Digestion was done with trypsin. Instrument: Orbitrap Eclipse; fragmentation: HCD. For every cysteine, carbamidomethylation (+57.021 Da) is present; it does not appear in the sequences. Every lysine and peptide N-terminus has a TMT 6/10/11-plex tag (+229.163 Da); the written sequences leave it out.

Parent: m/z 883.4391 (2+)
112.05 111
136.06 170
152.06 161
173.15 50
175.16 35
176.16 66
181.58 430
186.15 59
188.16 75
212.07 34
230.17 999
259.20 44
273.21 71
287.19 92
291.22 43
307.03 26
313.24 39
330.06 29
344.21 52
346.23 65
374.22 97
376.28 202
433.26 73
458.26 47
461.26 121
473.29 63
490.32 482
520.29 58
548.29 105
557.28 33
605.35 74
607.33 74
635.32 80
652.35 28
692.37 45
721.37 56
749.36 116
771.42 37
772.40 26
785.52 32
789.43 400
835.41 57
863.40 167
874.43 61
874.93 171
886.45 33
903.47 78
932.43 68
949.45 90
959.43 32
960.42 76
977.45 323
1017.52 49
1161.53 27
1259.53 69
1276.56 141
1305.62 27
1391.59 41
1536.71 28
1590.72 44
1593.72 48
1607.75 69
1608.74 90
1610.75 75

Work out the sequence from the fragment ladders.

A precursor at m/z 883.4391 with charge 2+ means a neutral mass of 1764.864 Da.

In the y series, reading runs from the C-terminus and begins at water plus a proton (19.018):
y1 376.28: +357.26 = K(+229.16)
y2 490.32: +114.04 = N
y3 605.35: +115.03 = D
y4 692.37: +87.02 = S
y5 789.43: +97.06 = P
y6 903.47: +114.04 = N
y7 1017.52: +114.05 = N
y(n) 1305.62: +288.10 = perhaps C(+57.02) + Q (order unknown)
Difference between MH+ and the last y ion: 460.25 = a gap that this step does not resolve

b ladder from the N-terminus, baseline proton = 1.007:
b1 287.19: +286.18 = G with the terminal +229.16
b2 374.22: +87.03 = S
b3 461.26: +87.04 = S
b4 548.29: +87.03 = S
b5 635.32: +87.03 = S
b6 749.36: +114.04 = N
b7 863.40: +114.04 = N
b8 977.45: +114.05 = N
b10 1161.53: +184.08 = perhaps P + S (order unknown)
b11 1276.56: +115.03 = D
Gap from the last b ion to MH+ - H2O: 471.30 = perhaps K(+229.16) + N (order unknown)

The assignment is GSSSSNNNPSDNK, and calculation gives its mass as 1764.864 Da.

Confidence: 99%
Identified fragments:
- 230.17: cleaved tag
- 259.20: a1
- 287.19: b1
- 346.23: a2
- 374.22: b2
- 376.28: y1
- 433.26: a3
- 461.26: b3
- 473.29: y2-NH3
- 490.32: y2
- 520.29: a4
- 548.29: b4
- 557.28: y8-H2O^2+
- 605.35: y3
- 607.33: a5
- 635.32: b5
- 692.37: y4
- 721.37: a6
- 749.36: b6
- 771.42: y5-H2O
- 772.40: y5-NH3
- 789.43: y5
- 835.41: a7
- 863.40: b7
- 874.43: prec-H2O^2+
- 874.93: prec-NH3^2+
- 886.45: y6-NH3
- 903.47: y6
- 949.45: a8
- 959.43: b8-H2O
- 960.42: b8-NH3
- 977.45: b8
- 1017.52: y7
- 1161.53: b10
- 1259.53: b11-NH3
- 1276.56: b11
- 1305.62: y10